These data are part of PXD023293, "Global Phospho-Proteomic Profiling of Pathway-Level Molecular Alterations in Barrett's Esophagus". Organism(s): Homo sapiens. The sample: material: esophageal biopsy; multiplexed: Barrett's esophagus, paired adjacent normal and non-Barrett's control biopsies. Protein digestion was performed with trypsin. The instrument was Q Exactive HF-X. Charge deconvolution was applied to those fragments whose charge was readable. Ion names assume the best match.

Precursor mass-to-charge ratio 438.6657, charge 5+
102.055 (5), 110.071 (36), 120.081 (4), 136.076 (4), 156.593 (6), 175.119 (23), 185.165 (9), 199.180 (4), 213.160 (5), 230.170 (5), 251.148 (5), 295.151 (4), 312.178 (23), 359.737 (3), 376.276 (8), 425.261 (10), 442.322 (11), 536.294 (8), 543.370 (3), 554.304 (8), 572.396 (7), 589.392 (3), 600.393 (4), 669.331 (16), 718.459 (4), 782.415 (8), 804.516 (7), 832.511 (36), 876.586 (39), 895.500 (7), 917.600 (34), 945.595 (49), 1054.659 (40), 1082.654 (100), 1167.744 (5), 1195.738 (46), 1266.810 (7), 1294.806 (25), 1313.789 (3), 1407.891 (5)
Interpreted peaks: [(102.055, "Imm-E"), (110.071, "Imm-H"), (156.593, "y2^2"), (175.119, "y1"), (185.165, "internal LV-CO"), (213.160, "internal LV"), (230.170, "tag ion"), (295.151, "y2-NH3"), (312.178, "y2"), (359.737, "b2^2"), (425.261, "y3"), (536.294, "y4-H2O"), (554.304, "y4"), (669.331, "y5"), (782.415, "y6"), (804.516, "a3"), (832.511, "b3"), (895.500, "y7"), (917.600, "a4"), (945.595, "b4"), (1054.659, "a5"), (1082.654, "b5"), (1167.744, "a6"), (1195.738, "b6"), (1266.810, "a7"), (1294.806, "b7"), (1407.891, "b8")]
ID: (+229.16)-K(+229.16)MNLHLVLIDELHR
Probability: 99%
Elemental formula: C93[13C]8H171N25[15N]2O24S
Calculated mass: 2188.2920 Da
Error: +0.0 ppm
Backbone bonds with an ion: 12 of 13
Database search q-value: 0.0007
From protein: Exocyst complex component 4 (EXOC4, Q96A65)
Species: Homo sapiens
Order taken from the database: K1-M2